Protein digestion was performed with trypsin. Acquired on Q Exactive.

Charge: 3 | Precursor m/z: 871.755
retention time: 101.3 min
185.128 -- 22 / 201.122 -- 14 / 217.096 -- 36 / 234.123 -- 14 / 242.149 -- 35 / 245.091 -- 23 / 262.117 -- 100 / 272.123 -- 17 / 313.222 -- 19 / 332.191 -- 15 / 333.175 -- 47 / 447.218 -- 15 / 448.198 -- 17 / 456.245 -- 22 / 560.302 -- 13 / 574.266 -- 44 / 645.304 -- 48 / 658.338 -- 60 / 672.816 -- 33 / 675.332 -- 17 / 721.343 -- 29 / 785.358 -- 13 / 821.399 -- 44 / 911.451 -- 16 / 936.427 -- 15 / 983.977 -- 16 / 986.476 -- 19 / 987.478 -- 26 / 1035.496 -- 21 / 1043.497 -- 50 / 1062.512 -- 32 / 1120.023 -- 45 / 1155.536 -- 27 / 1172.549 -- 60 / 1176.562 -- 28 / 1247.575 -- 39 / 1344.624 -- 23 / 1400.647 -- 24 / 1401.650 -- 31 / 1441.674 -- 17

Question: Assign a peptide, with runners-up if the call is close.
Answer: FNLDGTAERPAPPPDVDYPLDGEK
Assignment confidence: 99%

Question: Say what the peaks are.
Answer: 234.123 a2, 245.091 b2-NH3, 262.117 b2, 333.175 y3, 448.198 y4, 658.338 y6, 672.816 y12(2+), 721.343 y13(2+), 821.399 y7, 936.427 y8, 1035.496 y9, 1062.512 y20(2+), 1120.023 y21(2+), 1155.536 b11-NH3, 1176.562 y22(2+), 1247.575 y11, 1344.624 y12, 1441.674 y13

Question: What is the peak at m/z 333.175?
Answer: m/z 333.175 represents y3, namely the last 3 residues (GEK), charge 1+.